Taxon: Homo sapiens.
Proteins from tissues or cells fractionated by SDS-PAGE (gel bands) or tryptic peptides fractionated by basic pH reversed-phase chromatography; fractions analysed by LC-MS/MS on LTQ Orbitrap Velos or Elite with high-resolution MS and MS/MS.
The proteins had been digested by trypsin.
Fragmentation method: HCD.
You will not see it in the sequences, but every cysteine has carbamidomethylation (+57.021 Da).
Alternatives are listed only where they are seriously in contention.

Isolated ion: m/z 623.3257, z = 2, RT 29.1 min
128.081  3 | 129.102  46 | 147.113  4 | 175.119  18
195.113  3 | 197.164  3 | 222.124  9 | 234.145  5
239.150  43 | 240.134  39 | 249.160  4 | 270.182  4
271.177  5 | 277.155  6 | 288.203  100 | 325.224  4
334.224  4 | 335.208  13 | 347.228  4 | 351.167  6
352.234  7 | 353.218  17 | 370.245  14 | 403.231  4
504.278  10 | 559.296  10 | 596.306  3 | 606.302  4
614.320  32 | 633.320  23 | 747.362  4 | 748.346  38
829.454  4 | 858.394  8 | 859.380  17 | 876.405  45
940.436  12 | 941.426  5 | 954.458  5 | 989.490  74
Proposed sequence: QKLQDETN[Deamidated]LR [99%]
Elemental formula: C51H88N16O20
Matched intensity: 79%
Cleavages seen: 9 of 9
From protein: Glial fibrillary acidic protein (GFAP, P14136)
Residues: 153-162
Species: Homo sapiens
Neutral mass: 1244.637 Da
Peak identities: 175.119 is y(1); 239.150 is b(2)-18; 240.134 is b(2)-17; 271.177 is y(2)-17; 288.203 is y(2); 352.234 is b(3)-18; 353.218 is b(3)-17; 370.245 is b(3); 403.231 is y(3); 504.278 is y(4); 559.296 is y(9)^2; 596.306 is b(5)-17; 614.320 is precursor-18^2; 633.320 is y(5); 748.346 is y(6); 858.394 is y(7)-18; 859.380 is y(7)-17; 876.405 is y(7); 940.436 is b(8)-18; 941.426 is b(8)-17; 989.490 is y(8)